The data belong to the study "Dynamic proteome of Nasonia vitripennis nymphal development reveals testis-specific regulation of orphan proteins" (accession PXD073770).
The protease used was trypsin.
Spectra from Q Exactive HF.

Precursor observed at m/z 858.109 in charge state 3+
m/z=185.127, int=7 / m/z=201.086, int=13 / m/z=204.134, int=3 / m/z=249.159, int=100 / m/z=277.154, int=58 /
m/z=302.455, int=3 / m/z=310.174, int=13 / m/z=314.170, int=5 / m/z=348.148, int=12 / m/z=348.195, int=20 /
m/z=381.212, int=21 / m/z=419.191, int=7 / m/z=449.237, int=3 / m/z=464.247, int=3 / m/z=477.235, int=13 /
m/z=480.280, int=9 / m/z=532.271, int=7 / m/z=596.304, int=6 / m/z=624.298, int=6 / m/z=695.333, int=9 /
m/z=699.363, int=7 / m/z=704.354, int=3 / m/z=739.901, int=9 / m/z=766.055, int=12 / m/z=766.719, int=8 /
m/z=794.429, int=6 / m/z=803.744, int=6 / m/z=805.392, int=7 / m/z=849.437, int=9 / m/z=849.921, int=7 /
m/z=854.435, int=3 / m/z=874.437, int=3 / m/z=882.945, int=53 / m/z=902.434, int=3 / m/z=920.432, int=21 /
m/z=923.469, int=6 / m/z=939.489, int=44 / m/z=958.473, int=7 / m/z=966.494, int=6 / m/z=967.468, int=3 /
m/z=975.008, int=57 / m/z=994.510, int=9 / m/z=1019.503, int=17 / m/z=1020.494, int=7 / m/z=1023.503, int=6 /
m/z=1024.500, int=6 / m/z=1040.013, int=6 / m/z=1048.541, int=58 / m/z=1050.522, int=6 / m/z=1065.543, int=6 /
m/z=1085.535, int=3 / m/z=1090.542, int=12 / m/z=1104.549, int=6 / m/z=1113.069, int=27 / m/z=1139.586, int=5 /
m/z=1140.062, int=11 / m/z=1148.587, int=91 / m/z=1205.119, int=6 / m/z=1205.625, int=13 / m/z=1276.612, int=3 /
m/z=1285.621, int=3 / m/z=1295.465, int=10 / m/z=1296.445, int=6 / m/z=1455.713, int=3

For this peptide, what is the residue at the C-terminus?
K = lysine.

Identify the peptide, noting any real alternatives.
YLAEFAIGNDRKEAAENSLVAYK (prob. 0.99)

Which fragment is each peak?
310.174 -> y2; 381.212 -> y3; 480.280 -> y4; 794.429 -> y7; 923.469 -> y8; 994.510 -> y9; 1065.543 -> y10; 739.901 -> y13^2+; 854.435 -> y15^2+; 882.945 -> y16^2+; 939.489 -> y17^2+; 975.008 -> y18^2+; 1048.541 -> y19^2+; 1113.069 -> y20^2+; 1148.587 -> y21^2+; 766.055 -> y21^3+; 1205.119 -> y22^2+; 277.154 -> b2; 348.195 -> b3; 477.235 -> b4; 624.298 -> b5; 695.333 -> b6; 874.437 -> y16-NH3^2+; 966.494 -> y18-NH3^2+; 1040.013 -> y19-NH3^2+; 1104.549 -> y20-NH3^2+; 1139.586 -> y21-H2O^2+; 1140.062 -> y21-NH3^2+; 249.159 -> a2; 449.237 -> a4; 596.304 -> a5; 185.127 -> internal LA; 201.086 -> internal AE; 314.170 -> internal LAE; 419.191 -> internal AEFA; 1205.625 -> y22^2+ iso1
Probable co-eluting peptide: FASDKDDDDDGNWAVDTTEEAVR (3+, m/z 857.70): 704.354 -> y6; 920.432 -> y8; 1019.503 -> y9; 1090.542 -> y10; 1276.612 -> y11; 1295.465 -> b12